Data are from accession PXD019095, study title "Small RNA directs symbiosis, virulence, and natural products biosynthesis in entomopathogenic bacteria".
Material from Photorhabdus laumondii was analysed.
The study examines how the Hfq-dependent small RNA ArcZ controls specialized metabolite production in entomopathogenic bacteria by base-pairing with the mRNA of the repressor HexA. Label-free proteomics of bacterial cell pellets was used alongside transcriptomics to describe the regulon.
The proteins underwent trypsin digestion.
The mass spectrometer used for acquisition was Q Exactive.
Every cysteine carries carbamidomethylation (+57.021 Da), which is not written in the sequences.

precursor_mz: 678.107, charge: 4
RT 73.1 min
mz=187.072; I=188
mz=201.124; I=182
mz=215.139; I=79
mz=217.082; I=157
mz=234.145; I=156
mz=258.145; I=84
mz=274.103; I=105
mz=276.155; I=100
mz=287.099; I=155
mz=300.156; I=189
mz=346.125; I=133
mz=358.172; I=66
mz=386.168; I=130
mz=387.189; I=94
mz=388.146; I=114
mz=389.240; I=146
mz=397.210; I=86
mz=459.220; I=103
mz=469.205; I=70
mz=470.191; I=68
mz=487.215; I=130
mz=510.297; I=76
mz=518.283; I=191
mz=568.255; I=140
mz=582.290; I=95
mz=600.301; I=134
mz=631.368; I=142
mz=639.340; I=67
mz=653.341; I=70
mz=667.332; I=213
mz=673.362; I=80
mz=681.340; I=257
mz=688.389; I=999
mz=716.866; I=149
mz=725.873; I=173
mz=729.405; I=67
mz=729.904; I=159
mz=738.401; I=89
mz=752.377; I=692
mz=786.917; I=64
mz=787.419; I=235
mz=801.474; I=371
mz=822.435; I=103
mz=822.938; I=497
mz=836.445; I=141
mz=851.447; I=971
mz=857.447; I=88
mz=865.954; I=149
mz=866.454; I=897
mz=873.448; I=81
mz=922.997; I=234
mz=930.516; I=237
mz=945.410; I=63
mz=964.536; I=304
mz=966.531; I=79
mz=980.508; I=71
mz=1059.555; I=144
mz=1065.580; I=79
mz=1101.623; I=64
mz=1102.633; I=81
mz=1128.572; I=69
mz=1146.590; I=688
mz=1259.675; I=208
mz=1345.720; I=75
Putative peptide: AMLHDIAVLTN[Deamidated]GNVISEEIGLELEK, 0.75 or AMLHDIAVLTNGN[Deamidated]VISEEIGLELEK, 0.10
Taxon: Photorhabdus laumondii | Precursor neutral mass: 2708.399 Da
Ions assigned for the leading candidate:
201.124,int IS
215.139,int LT
217.082,int TN[Deamidated]
258.145,y2-H2O
274.103,int TN[Deamidated]G
276.155,y2
287.099,int N[Deamidated]GN
300.156,int DIA
346.125,int SEE
386.168,int N[Deamidated]GNV
387.189,int LTN[Deamidated]G
388.146,int TN[Deamidated]GN
389.240,y3
518.283,y4
568.255,b5
582.290,b11-NH3(2+)
631.368,y5
653.341,a6
667.332,b13-H2O(2+)
681.340,b6
688.389,y6
716.866,b14-H2O(2+)
725.873,b14(2+)
752.377,b7
801.474,y7
836.445,y23(3+)
851.447,b8
873.448,y16(2+)
930.516,y8
964.536,b9
1059.555,y9
1065.580,b10
1128.572,y10-H2O
1146.590,y10
1259.675,y11